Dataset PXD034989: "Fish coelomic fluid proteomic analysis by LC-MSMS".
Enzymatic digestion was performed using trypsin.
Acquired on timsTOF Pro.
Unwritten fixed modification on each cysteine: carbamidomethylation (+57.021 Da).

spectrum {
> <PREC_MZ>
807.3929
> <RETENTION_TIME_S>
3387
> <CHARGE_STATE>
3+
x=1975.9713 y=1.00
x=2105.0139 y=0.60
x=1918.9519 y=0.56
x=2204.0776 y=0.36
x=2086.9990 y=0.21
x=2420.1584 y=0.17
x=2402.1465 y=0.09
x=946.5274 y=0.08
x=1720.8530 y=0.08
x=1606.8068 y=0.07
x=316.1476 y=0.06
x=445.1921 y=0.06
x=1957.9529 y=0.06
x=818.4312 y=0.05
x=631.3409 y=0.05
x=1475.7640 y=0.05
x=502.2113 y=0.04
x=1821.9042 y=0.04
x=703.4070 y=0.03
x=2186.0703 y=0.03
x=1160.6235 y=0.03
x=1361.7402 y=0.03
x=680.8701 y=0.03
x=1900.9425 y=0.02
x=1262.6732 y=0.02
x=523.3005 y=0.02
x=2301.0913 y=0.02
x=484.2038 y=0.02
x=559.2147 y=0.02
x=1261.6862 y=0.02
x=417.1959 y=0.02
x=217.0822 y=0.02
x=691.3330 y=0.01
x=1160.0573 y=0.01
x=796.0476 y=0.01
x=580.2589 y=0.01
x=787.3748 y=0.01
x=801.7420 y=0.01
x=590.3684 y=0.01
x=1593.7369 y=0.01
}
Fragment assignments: 703.4070: y_6+, 818.4312: y_7+ +D, 946.5274: y_8+ +K, 523.3005: y_9++ +V, 1160.6235: y_10+ +D, 1261.6862: y_11+ +T, 631.3409: y_11++, 680.8701: y_12++ +V, 1475.7640: y_13+ +D, 1606.8068: y_14+ +M, 1720.8530: y_15+ +N, 1821.9042: y_16+ +T, 1918.9519: y_17+ +P, 1975.9713: y_18+ +G, 2105.0139: y_19+ +E, 2204.0776: y_20+ +V, 1160.0573: y_21++ +D, 217.0822: b_2+ +TD, 316.1476: b_3+ +V, 445.1921: b_4+ +E, 502.2113: b_5+ +G, 1900.9425: y_17-H2O+, 1957.9529: y_18-H2O+, 2086.9990: y_19-H2O+, 2186.0703: y_20-H2O+, 2301.0913: y_21-H2O+, 484.2038: b_5-H2O+, 417.1959: a_4+, 2420.1584: p+, 559.2147: int PTNMD
Best match: TDVEGPTNMDVTDVKDNTITVR
Assignment confidence: high, 99%
Modifications: none
Elemental formula: C99H166N28O40S
Error: +1.3 ppm
Explained intensity: 94%
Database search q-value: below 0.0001
Residues whose order the peaks leave open: N17-R22